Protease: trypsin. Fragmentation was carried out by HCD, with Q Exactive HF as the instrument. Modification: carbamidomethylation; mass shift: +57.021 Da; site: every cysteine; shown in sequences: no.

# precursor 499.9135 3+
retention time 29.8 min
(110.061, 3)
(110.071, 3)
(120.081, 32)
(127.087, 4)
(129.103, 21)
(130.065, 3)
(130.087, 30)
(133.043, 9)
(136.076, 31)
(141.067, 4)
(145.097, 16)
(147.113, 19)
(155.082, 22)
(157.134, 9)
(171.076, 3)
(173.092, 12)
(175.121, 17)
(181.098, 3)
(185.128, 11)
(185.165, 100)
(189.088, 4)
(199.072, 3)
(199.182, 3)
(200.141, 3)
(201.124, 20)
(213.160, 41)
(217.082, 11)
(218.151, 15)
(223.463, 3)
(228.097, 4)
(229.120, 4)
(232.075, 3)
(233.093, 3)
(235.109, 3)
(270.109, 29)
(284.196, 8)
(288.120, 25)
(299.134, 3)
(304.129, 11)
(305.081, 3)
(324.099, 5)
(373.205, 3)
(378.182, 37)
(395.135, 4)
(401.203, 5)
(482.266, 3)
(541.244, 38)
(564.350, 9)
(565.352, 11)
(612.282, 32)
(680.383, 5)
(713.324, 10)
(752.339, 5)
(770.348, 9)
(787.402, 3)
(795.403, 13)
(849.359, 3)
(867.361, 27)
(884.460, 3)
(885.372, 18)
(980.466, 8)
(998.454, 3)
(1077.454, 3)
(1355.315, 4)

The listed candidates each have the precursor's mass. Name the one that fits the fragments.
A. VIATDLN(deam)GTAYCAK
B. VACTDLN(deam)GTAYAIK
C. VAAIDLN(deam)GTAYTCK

Answer: A
Match counts for b and y ions: 11 for A, 1 for B and 1 for C.

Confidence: 0.99
Fragment assignments: 147.113: y1+; 218.151: y2+; 378.182: y3+; 541.244: y4+; 612.282: y5+; 713.324: y6+; 770.348: y7+; 885.372: y8+; 998.454: y9+; 213.160: b2+; 284.196: b3+; 129.103: y1-H2O+; 130.087: y1-NH3+; 200.141: y2-H2O+; 201.124: y2-NH3+; 752.339: y7-H2O+; 867.361: y8-H2O+; 980.466: y9-H2O+; 482.266: b5-H2O+; 185.165: a2+; 145.097: internal AT-CO; 155.082: internal AT-H2O; 157.134: internal IA-CO; 173.092: internal AT; 185.128: internal IA; 189.088: internal TD-CO; 199.072: internal TD-H2O; 217.082: internal TD; 229.120: internal DL; 232.075: internal CA; 235.109: internal AY; 270.109: internal ATD-H2O; 288.120: internal ATD; 324.099: internal YC; 395.135: internal AYC; 401.203: internal IATD; 133.043: C(cam) immonium; 136.076: Y immonium